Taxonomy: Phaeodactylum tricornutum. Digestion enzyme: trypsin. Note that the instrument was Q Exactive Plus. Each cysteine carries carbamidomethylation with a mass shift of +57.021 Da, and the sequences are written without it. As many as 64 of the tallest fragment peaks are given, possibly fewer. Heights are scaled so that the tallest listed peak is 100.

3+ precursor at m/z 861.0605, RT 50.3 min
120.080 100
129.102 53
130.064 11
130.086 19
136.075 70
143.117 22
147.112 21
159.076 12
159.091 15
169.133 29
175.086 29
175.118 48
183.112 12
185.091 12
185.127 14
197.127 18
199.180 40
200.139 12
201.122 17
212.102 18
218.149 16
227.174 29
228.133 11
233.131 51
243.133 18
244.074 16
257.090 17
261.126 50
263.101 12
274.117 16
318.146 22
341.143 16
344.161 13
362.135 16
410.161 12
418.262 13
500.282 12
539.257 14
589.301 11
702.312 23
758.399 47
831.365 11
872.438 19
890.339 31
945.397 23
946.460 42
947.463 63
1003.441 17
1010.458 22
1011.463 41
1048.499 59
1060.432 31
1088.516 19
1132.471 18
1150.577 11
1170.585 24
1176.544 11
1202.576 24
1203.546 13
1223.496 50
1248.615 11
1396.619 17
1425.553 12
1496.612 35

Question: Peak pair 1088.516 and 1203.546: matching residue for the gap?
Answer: The step is 115.030; aspartate (D) has residue mass 115.027 and matches it.

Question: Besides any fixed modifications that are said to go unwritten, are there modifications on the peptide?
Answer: Negative.

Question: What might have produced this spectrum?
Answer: QEHCTYALEVFDSENPNESLAK (good, 90%)

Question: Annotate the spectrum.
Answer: 120.080 [imm(F)], 129.102 [y1-18], 130.086 [y1-17], 136.075 [imm(Y)], 147.112 [y1], 200.139 [y2-18], 201.122 [y2-17], 218.149 [y2], 341.143 [int. ENP], 410.161 [b6^2], 418.262 [y4], 758.399 [y7], 872.438 [y8], 890.339 [b7], 1003.441 [b8], 1088.516 [y10], 1132.471 [b9], 1203.546 [y11]

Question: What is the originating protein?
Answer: Uncharacterized protein (PTTT1_LOCUS26012, A0A8J9X435), residues 141 to 162.

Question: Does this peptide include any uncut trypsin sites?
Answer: No site was missed.

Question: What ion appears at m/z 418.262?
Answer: m/z 418.262: y4, the last 4 residues (SLAK), charge 1+.

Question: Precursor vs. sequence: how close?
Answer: Calculated m/z 861.0552 implies an error of +6.1 ppm.